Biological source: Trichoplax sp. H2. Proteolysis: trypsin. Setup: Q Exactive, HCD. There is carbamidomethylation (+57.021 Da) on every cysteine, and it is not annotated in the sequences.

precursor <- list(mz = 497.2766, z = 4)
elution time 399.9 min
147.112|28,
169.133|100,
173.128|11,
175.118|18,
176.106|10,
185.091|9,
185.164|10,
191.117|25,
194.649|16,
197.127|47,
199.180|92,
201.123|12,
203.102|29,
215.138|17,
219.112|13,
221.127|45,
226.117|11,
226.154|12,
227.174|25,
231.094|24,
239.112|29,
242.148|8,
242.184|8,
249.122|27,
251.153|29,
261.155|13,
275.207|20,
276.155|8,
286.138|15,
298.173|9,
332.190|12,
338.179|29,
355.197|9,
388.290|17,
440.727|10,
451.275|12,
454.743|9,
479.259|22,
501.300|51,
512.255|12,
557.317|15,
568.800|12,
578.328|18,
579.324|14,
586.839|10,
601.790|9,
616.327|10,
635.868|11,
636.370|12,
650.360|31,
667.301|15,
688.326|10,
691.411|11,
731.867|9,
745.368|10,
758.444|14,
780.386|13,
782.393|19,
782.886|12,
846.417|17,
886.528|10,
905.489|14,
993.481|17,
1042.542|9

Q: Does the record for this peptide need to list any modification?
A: No.

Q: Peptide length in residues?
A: Number of residues: 17.

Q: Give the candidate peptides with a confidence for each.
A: LIPVTFICHSSLDDIKK [probable]

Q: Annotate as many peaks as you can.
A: 147.112 y1 | 194.649 y3^2 | 199.180 a2 | 227.174 b2 | 275.207 y2 | 298.173 internal PVT | 388.290 y3 | 440.727 y15^4 | 601.790 y10^2 | 731.867 y12^2 | 782.393 y13^2 | 905.489 y8 | 1042.542 y9